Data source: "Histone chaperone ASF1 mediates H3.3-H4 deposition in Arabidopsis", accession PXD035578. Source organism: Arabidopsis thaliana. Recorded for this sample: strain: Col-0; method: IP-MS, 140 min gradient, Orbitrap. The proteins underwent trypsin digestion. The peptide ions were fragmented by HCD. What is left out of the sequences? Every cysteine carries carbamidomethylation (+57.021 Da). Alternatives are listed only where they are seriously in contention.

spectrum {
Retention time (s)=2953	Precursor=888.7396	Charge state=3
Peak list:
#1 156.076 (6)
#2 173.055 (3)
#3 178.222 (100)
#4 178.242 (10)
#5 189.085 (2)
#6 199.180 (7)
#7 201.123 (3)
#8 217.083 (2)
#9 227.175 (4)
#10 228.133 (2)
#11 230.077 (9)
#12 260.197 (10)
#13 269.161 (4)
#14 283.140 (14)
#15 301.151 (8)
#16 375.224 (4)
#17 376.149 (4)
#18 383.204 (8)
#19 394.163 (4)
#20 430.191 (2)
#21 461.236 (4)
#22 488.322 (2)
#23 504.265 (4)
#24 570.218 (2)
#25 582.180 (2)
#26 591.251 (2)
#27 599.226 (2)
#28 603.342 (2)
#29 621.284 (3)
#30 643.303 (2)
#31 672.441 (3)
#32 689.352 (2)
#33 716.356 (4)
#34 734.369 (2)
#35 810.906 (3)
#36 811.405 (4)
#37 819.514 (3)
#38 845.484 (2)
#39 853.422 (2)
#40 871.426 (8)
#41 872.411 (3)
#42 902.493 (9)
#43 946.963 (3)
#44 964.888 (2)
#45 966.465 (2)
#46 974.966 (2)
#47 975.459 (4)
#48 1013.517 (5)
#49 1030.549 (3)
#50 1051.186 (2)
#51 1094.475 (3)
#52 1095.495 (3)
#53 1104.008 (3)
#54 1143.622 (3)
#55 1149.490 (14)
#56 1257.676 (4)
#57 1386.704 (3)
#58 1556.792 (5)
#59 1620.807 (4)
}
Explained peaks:
mz,ion
173.055,b2
230.077,b3
260.197,y2
375.224,y3
504.265,y4
603.342,y5
810.906,y14²⁺
811.405,y14²⁺ M+1
845.484,y7
902.493,y8
966.465,y18-NH3²⁺
974.966,y18²⁺
1013.517,y9-NH3
1030.549,y9
1095.495,y21-NH3²⁺
1104.008,y21²⁺
1143.622,y10
1257.676,y11
1386.704,y12
1556.792,y14-CH4SO
1620.807,y14
Interpretation: GDGVEGSNGGDVSM[+15.9949]ENLQGNKVEDLK
Assignment confidence: almost certain, 99%
PTMs: oxidation on M14; Theoretical neutral mass: 2663.1981 Da; Error: -0.4 ppm; Explained intensity: 25%; Bonds covered: 15 of 25